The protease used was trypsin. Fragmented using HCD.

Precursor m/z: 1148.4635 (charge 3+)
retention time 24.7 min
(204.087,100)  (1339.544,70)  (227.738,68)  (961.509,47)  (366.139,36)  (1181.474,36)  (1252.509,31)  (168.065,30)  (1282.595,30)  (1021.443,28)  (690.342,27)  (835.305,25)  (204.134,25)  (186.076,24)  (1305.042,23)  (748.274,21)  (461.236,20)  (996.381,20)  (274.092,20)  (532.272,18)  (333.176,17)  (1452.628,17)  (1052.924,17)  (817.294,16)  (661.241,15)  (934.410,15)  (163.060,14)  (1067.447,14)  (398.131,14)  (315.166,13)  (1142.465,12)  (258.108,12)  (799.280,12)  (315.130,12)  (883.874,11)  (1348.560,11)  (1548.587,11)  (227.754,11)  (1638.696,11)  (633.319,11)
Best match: EGGGDSSASSPTEEEQEQGEISAC(+57.02)SDEGTAQEGK, probability 99%
Calculated mass: 3442.3710 Da | Residues the ladder does not order: E1-A8, P11-Q16, G19-E20, D26-E27, G33-K34
Ion assignments:
204.134: y2
258.108: EQ internal
315.130: EQG internal
315.166: y3-H2O
333.176: y3
398.131: b5-H2O
461.236: y4
532.272: y5
633.319: y6
661.241: b8
690.342: y7
748.274: b9
817.294: b10-H2O
835.305: b10
883.874: y17^2
934.410: y9
1021.443: y10
1142.465: parent-H2O^3
1181.474: y11
1252.509: y12
1305.042: y24^2
1339.544: y13
1348.560: y25^2
1452.628: y14
1548.587: b16
1638.696: y16